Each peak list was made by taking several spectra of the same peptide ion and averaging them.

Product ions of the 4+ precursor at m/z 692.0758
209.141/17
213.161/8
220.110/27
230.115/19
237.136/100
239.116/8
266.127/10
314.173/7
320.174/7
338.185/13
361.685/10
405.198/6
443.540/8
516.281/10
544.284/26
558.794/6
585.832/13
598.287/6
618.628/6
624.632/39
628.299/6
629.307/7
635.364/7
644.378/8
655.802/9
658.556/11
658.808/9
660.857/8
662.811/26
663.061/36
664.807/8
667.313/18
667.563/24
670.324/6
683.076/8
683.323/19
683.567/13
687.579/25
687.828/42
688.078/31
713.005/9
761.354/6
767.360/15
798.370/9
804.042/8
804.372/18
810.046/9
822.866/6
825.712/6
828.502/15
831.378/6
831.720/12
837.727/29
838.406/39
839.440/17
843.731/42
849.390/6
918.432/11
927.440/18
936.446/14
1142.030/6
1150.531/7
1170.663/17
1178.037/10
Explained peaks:
mz,ion
209.14,a(2)
230.12,internal TQ
237.14,b(2)
239.12,internal HT
266.13,internal AGH
320.17,b(3)-H2O
338.19,b(3)
361.69,y(5)++
405.20,y(9)+++
443.54,y(10)+++
544.28,internal PIAFD
598.29,y(9)-H2O++
624.63,b(16)+++
629.31,b(5)
655.80,y(10)-H2O++
664.81,y(10)++
667.31,y(22)++++
667.56,y(22)++++ 13C
670.32,y(16)+++
683.32,b(6)-NH3
687.58,parent-H2O++++
687.83,parent-NH3++++
688.08,parent-NH3++++ 13C
713.01,y(18)+++
767.36,y(19)+++
810.05,y(20)+++
822.87,y(13)-NH3++
831.38,y(13)++
843.73,y(21)+++
927.44,b(16)-H2O++
936.45,b(16)++
1142.03,y(19)-NH3++
1150.53,y(19)++
What it could be: {"VHTQYAGHPIAFDDRYGDREFDR": "high"}
Modifications: none; Monoisotopic mass: 2764.2742 Da; Cleavages seen: 11 of 22; Protein match: Ribosomal large subunit pseudouridine synthase C (rluC, P0AA39); Protein's organism: Escherichia coli; Residues whose order the peaks leave open: A6-G7, H8-I10, A11-D13, R15-Y16, G17-D18, R19-R23

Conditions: Taxonomy: Escherichia coli. Fragmentation type: HCD.